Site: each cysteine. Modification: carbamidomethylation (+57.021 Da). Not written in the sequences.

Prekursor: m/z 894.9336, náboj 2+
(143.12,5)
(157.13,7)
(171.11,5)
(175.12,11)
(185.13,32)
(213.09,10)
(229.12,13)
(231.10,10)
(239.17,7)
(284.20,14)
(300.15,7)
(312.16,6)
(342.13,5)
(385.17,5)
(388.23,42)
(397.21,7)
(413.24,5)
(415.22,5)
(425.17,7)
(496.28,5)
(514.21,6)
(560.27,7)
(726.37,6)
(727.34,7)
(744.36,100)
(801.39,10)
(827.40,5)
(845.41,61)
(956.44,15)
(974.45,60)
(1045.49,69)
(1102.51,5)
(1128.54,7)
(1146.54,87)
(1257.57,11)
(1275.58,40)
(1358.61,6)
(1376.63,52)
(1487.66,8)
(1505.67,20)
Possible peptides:
1) LAVETETAETPSGDAAAR [0.99]
Theoretical neutral mass: 1787.8537 Da; Precursor error: -0.6 ppm; Share of listed intensity explained: 71%; Bond coverage: 10 of 17; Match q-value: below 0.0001; Residues the ladder does not order: L1-A2, T7-A8, T10-S12, G13-D14
Fragment matches:
* 1146.54 = y12
* 845.41 = y9
* 974.45 = y10
* 1376.63 = y14
* 388.23 = y4
* 1275.58 = y13
* 185.13 = b2
* 1505.67 = y15
* 956.44 = y10-18
* 284.20 = b3
* 229.12 = int VE
* 1257.57 = y13-18
* 175.12 = y1
* 213.09 = int ET-18
* 231.10 = int ET
* 1487.66 = y15-18
* 1128.54 = y12-18
* 560.27 = y6
* 300.15 = int AVE
* 157.13 = a2
* 727.34 = y8-17
* 726.37 = b7-18
* 1358.61 = y14-18
* 171.11 = int AV
* 413.24 = b4
* 143.12 = int AV-28
* 496.28 = b5-18
* 827.40 = y9-18

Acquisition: Sample source (organism): Toxoplasma gondii ME49. Experimental condition: strain: ME49; extract: in-gel tryptic digest. Protein cleavage by trypsin. MS used: Orbitrap Eclipse.